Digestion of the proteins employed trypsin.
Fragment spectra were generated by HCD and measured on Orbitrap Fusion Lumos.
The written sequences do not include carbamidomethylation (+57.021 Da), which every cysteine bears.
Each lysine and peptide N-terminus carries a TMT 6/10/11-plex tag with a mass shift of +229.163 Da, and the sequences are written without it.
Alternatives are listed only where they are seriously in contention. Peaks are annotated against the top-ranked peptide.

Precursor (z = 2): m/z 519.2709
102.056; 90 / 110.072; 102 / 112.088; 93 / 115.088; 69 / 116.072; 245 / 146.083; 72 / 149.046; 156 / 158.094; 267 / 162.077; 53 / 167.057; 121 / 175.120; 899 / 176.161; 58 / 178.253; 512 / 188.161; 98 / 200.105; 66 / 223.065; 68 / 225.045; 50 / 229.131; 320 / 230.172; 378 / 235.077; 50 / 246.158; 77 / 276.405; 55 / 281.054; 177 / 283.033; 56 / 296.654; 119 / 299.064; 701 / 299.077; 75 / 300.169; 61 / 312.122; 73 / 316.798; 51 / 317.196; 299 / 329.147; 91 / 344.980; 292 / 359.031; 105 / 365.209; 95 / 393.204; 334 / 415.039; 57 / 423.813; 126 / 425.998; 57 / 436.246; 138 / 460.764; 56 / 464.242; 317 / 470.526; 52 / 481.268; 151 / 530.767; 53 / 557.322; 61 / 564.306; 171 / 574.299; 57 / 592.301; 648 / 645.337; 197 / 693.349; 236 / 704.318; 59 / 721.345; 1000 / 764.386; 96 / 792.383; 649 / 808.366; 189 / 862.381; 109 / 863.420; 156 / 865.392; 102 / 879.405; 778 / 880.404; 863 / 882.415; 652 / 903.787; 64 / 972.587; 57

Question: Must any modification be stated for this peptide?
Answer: Yes - dioxidation on M1.

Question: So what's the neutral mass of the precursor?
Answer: Mass (neutral) 1036.527 Da, computed as (m/z − 1.00728) × 2.

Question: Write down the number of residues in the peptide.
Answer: It has 7 residues.

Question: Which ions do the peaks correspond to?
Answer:
175.120: y1
246.158: y2
317.196: y3
574.299: y5
645.337: y6
393.204: b1
464.242: b2
592.301: b3
721.345: b4
792.383: b5
863.420: b6
158.094: y1-NH3
229.131: y2-NH3
300.169: y3-NH3
704.318: b4-NH3
365.209: a1
436.246: a2
564.306: a3
693.349: a4
764.386: a5
200.105: int(AQ)
329.147: int(AQE)
102.056: imm. E
112.088: imm. R-NH3
230.172: tag ion

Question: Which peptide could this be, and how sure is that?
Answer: M[+31.9898]AQEAAR (fairly confident)

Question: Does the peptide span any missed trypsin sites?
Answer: None were missed.